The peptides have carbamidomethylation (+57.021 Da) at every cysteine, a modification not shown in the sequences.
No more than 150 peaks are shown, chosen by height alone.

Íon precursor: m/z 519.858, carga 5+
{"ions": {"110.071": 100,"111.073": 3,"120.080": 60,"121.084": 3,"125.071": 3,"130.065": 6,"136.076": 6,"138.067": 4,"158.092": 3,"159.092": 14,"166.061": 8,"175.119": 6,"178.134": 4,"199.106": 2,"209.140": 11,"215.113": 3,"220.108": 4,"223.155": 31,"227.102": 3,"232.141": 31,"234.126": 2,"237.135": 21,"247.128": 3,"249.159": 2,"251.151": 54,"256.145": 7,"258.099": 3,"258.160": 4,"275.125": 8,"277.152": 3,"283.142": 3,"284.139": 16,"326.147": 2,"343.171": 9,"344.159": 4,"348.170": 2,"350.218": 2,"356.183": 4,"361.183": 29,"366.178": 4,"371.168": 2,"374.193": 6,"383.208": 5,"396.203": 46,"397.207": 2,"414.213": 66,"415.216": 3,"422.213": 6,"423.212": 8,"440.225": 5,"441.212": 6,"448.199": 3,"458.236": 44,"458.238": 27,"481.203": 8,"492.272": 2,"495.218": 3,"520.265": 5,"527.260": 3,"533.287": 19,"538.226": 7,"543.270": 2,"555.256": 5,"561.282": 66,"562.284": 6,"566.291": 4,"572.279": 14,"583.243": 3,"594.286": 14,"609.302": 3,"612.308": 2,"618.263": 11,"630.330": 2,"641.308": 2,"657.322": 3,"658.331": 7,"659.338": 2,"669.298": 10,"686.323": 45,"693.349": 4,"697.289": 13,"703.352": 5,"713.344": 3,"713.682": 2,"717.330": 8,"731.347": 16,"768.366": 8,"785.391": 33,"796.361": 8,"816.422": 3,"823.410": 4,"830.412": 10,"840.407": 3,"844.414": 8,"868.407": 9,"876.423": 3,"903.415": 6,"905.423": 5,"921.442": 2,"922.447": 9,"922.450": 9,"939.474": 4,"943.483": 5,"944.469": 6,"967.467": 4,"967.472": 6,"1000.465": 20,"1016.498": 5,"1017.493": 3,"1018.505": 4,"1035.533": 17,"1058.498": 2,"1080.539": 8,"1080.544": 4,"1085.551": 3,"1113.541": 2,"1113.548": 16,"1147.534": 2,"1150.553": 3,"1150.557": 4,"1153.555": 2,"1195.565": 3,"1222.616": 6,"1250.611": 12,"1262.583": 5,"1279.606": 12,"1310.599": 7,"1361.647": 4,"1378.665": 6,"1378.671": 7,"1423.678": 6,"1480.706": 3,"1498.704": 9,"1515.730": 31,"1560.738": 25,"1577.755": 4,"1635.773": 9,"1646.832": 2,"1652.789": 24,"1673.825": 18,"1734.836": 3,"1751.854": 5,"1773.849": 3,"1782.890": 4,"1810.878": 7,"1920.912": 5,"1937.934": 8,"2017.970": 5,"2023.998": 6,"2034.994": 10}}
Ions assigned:
- y1 +R, 175.119
- y2 +G, 232.141
- y3 +E, 361.183
- y4 +P, 458.236
- y5 +N, 572.279
- y6 +N, 686.323
- y7 +V, 785.391
- y8 +H, 922.450
- y9 +L, 1035.533
- y10 +D, 1150.557
- y11 +E, 1279.606
- y12 +V, 1378.671
- y13 +H, 1515.730
- y14 +H, 1652.789
- y15 +V, 1751.854
- y16 +W, 1937.934
- y17 +P, 2034.994
- b2 +HL, 251.151
- b3 +Y, 414.213
- b4 +F, 561.282
- b5 +P, 658.331
- b6 +W, 844.414
- b7 +V, 943.483
- b8 +H, 1080.539
- b9 2+ +H, 609.302
- b12 +VED, 1560.738
- b13 +L, 1673.825
- b14 +H, 1810.878
- b16 +VN, 2023.998
- b17 3+ +N, 713.344
- y1-NH3, 158.092
- y2-NH3, 215.113
- y3-H2O, 343.171
- y3-NH3, 344.159
- y4-H2O, 440.225
- y4-NH3, 441.212
- y5-NH3, 555.256
- y6-NH3, 669.298
- y7-NH3, 768.366
- y8-NH3, 905.423
- y9-NH3, 1018.505
- y11-NH3, 1262.583
- y12-NH3, 1361.647
- y13-NH3, 1498.704
- y14-NH3, 1635.773
- y15-NH3, 1734.836
- y16-NH3, 1920.912
- y17-NH3, 2017.970
- b3-H2O, 396.203
- b4-H2O, 543.270
- a2, 223.155
- a4, 533.287
- a6, 816.422
- a14, 1782.890
- internal PE-CO, 199.106
- internal VH-CO, 209.140
- internal PE, 227.102
- internal VH, 237.135
- internal HH-CO, 247.128
- internal LY-CO, 249.159
- internal PW-CO, 256.145
- internal HH, 275.125
- internal LY, 277.152
- internal PW, 284.139
- internal NNP, 326.147
- internal LHV, 350.218
- internal HVE, 366.178
- internal VHH, 374.193
- internal PWV, 383.208
- internal WVH, 423.212
- internal HVED, 481.203
- internal EDLH, 495.218
- internal PWVH, 520.265
- internal PWVHH, 657.322
- imm(H), 110.071
- imm(F), 120.080
- imm(Y), 136.076
- imm(W), 159.092
- imm(H) M+1, 111.073
- imm(F) M+1, 121.084
- b3-H2O M+1, 397.207
- b3 M+1, 415.216
- b4 M+1, 562.284
- b5 M+1, 659.338
- b17 3+ M+1, 713.682
Assignment: HLYFPWVHHVEDLHVNNPEGR, 99%
Modifications: none
Chemical formula: C120H167N35O31
Cleavages seen: 19 of 20
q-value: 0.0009
Neutral mass: 2594.254 Da

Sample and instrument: The biological material was derived from Ornithodoros moubata. The sample: material: saliva; time: adult. Digested with trypsin. Acquisition was done on TripleTOF 6600.